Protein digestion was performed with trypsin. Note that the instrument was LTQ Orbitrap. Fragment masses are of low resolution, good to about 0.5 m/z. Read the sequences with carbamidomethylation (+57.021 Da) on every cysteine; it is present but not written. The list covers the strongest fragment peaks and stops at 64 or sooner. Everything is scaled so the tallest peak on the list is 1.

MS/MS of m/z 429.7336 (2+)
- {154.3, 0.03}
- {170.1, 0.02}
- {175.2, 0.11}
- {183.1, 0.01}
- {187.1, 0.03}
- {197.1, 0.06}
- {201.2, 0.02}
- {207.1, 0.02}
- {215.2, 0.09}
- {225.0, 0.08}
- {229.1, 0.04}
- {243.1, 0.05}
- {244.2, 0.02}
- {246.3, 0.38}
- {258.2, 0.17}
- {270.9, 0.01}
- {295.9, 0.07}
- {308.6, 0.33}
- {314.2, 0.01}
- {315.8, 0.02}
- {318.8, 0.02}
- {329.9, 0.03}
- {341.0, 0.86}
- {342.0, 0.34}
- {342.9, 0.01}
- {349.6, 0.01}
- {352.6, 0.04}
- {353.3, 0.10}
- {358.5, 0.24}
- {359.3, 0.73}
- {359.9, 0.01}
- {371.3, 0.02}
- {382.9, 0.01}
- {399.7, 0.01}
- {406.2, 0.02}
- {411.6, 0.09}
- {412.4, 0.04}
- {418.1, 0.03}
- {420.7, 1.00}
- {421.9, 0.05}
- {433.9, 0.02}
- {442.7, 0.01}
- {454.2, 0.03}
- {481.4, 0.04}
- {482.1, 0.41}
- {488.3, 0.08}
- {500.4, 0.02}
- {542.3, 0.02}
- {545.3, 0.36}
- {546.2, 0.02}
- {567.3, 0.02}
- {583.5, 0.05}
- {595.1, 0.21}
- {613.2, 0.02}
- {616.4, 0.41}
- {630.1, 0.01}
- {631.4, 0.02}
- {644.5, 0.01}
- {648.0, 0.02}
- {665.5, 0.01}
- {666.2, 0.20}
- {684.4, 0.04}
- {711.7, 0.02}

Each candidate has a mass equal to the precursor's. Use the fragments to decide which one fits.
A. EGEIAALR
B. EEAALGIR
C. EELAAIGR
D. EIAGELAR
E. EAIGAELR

Choose D, EIAGELAR. Matches (b and y ions) = 7 for A, 3 for B, 3 for C, 14 for D and 10 for E.

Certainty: 0.98
Peak labels: 175.2 y1 | 215.2 a2 | 229.1 y2-NH3 | 243.1 b2 | 246.3 y2 | 308.6 y6++ | 353.3 b4-H2O | 359.3 y3 | 420.7 parent-H2O++ | 488.3 y4 | 545.3 y5 | 546.2 y5 isotope | 616.4 y6 | 684.4 b7